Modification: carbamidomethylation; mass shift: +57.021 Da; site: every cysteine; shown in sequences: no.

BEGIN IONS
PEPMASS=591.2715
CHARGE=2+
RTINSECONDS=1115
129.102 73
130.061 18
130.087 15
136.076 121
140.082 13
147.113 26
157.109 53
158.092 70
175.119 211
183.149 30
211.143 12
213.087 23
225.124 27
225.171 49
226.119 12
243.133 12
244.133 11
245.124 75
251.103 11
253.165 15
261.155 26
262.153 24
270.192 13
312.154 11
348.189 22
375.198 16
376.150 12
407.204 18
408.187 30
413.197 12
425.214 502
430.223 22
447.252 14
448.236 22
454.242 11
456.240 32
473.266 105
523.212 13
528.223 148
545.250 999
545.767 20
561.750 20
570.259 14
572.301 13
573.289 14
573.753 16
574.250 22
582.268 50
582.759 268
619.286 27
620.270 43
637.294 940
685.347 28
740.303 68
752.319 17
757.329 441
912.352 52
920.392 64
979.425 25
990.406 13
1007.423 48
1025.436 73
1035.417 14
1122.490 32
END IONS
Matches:
1. RICDPDYSR: 99%
Formula: C48H76N16O17S
Calculated mass: 1180.5295 Da
Share of listed intensity explained: 86%
Bonds covered: 7 of 8
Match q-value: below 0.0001
Precursor neutral mass: 1180.528 Da
Order not shown by the fragments: P5-D6
Labelled peaks:
136.076 immonium Y
157.109 y1-H2O
158.092 y1-NH3
175.119 y1
213.087 int DP
245.124 y2-NH3
251.103 int YS
253.165 b2-NH3
262.153 y2
270.192 b2
376.150 int PDY
407.204 y3-H2O
408.187 y3-NH3
413.197 b3-NH3
425.214 y3
430.223 b3
523.212 y4-NH3
528.223 b4-NH3
545.250 b4
582.268 precursor-H2O^2
582.759 precursor-NH3^2
619.286 y5-H2O
620.270 y5-NH3
637.294 y5
740.303 b6-NH3
752.319 y6
757.329 b6
912.352 y7
920.392 b7
979.425 a8
990.406 b8-NH3
1007.423 b8
1025.436 y8

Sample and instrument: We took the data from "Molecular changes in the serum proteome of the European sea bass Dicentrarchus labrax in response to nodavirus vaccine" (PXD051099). The sample analysed here came from Dicentrarchus labrax. Conditions of this sample: material: blood serum. Protease for the digest: trypsin. The instrument was Orbitrap Exploris 480.